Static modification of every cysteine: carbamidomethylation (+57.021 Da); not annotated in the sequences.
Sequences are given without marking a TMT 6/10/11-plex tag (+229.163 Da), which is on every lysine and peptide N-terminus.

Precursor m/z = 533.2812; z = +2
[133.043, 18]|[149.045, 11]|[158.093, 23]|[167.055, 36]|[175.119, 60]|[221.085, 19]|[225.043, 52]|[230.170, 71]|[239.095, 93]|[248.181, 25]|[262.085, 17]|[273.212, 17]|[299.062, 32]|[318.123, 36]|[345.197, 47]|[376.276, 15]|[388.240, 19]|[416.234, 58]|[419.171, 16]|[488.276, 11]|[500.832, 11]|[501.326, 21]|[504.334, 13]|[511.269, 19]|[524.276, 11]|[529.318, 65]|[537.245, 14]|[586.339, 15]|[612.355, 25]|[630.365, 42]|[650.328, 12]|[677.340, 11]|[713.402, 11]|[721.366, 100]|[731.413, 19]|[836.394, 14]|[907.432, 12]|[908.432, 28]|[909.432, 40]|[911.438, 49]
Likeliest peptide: DALTTCR - 99%
Molecular formula: C40[13C]4H77N12[15N]O15S
Monoisotopic mass: 1064.5487 Da
Protein: Macrophage mannose receptor 1 (MRC1, P22897)
Taxon: Homo sapiens
Annotation: y1 175.119, y4 537.245, y5 650.328, y6 721.366, b1 345.197, b2 416.234, b3 529.318, b4 630.365, b5 731.413, y1-NH3 158.093, y2-NH3 318.123, y3-NH3 419.171, b4-H2O 612.355, b5-H2O 713.402, a2 388.240, a3 501.326, prec-H2O²⁺ 524.276, TC internal 262.085, immonium C(cam) 133.043, tag ion 230.170

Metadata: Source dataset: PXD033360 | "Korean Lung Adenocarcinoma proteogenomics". The sample was taken from Homo sapiens. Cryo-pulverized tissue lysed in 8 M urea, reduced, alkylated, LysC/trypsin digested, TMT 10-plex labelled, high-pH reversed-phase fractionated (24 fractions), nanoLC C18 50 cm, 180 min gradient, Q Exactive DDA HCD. Experimental condition: material: lung tissue; clinical group: never-smoker lung adenocarcinoma without EGFR or ALK alteration; extract: tryptic peptides, high-pH reversed-phase fraction, global proteome; fraction: 5. Digestion of the proteins employed trypsin. Fragment spectra were generated by HCD and measured on Q Exactive.